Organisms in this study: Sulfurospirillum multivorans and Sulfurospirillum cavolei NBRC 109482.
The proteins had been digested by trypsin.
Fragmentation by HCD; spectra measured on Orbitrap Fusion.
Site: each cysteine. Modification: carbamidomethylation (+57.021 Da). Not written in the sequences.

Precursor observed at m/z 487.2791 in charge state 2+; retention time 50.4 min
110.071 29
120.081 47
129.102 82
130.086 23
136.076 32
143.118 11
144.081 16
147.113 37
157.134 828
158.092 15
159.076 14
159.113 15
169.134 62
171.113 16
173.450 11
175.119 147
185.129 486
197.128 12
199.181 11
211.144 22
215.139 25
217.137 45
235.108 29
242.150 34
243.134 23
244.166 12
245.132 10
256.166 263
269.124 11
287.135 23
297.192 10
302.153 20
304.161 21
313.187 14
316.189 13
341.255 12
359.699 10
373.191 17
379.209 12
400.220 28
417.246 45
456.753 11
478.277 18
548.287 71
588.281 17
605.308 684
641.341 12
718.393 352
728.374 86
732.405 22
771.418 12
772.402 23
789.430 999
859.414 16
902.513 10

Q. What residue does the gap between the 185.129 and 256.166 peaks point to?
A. Gap 71.037: alanine (A), residue mass 71.037.

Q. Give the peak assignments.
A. y1 (175.119); y2 (304.161); y3 (417.246); y4 (548.287); y5 (605.308); y6 (718.393); y6²⁺ (359.699); y7 (789.430); y8 (902.513); b2 (185.129); b3 (256.166); y1-NH3 (158.092); y2-NH3 (287.135); y3-NH3 (400.220); y5-NH3 (588.281); y7-H2O (771.418); y7-NH3 (772.402); a2 (157.134); prec-H2O²⁺ (478.277); int LG-CO (143.118); int LG (171.113); int LE-CO (215.139); int ML-CO (217.137); int ALG (242.150); int LE (243.134); int ML (245.132); int LGM (302.153); int ALGM (373.191)

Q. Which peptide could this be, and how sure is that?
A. AIALGMLER
ID confidence: confident, 99%